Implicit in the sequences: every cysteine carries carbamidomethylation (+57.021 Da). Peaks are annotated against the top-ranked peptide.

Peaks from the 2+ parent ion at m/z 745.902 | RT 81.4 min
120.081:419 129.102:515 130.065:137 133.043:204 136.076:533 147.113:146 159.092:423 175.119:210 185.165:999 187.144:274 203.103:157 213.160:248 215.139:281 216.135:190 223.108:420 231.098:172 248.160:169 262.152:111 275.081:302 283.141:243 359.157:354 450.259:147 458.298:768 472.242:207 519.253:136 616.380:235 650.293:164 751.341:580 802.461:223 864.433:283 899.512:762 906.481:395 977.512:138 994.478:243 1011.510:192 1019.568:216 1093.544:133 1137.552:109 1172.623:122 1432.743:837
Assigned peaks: y1+ +K at 147.113, y2+ +T at 248.160, y4+ +PI at 458.298, y8+ at 906.481, y9+ +I at 1019.568, b2+ +TE at 231.098, b3+ +Q at 359.157, b4+ +L at 472.242, y1-H2O+ at 129.102, a2+ at 203.103
Sequence: TEQLISMMVPITK
Confidence in the match: confident
Modified residues: none
Molecular formula: C65H115N15O20S2
Calculated monoisotopic mass: 1489.7884 Da
Share of listed intensity explained: 25%
Bonds covered: 7 of 12
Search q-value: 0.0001
From protein: Complement C3 (LOC127354389, A0A8C4HN87)
Protein positions: 503-515
Organism: Dicentrarchus labrax
Looks chimeric with: IVGGCVSKPYSWPWQISLR (3+, m/z 745.06): y1+ at 175.119, b2+ at 213.160, y5+ at 616.380, y6+ at 802.461, y7+ at 899.512, y9+ at 1172.623, y11+ at 1432.743

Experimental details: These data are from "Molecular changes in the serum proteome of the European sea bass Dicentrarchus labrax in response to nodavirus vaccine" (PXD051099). The sample was taken from Dicentrarchus labrax. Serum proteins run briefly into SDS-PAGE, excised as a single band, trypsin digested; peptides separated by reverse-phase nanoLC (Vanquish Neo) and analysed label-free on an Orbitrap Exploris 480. Sample details: material: blood serum. The proteins had been digested by trypsin. What were the spectra measured on? Orbitrap Exploris 480.